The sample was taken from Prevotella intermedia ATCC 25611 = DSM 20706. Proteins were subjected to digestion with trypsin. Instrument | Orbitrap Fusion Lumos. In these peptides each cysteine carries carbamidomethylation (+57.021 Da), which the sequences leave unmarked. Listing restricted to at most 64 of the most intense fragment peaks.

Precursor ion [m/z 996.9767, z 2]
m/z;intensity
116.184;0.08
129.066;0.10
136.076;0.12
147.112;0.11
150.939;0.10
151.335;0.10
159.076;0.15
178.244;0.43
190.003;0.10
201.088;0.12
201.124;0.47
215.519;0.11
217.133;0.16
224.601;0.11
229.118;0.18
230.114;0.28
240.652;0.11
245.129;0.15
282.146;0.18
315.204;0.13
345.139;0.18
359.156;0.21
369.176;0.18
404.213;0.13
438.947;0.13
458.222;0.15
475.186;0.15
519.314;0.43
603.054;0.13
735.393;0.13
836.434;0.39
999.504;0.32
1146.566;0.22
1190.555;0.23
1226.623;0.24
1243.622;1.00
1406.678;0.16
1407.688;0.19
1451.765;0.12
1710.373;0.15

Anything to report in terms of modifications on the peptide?
None.

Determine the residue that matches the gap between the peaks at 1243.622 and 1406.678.
Observed difference: 163.056. Matching residue: tyrosine (Y). Residue mass: 163.063.

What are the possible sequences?
DITGAEYPFYTTDGTTLK
Confidence: almost certain

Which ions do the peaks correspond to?
129.066: int GA, 136.076: Imm-Y, 147.112: y1, 159.076: int TG, 201.088: int AE, 201.124: a2, 217.133: int PF-28, 229.118: b2, 230.114: int TGA, 245.129: int PF, 359.156: int TGAE, 369.176: b4-18, 458.222: b5, 519.314: y5, 735.393: y7, 836.434: y8, 999.504: y9, 1146.566: y10, 1243.622: y11, 1406.678: y12, 1407.688: y12 13C

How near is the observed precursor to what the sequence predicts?
Theory gives m/z 996.9755; the error is then +1.2 ppm.

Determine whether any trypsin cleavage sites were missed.
Missed sites: 0.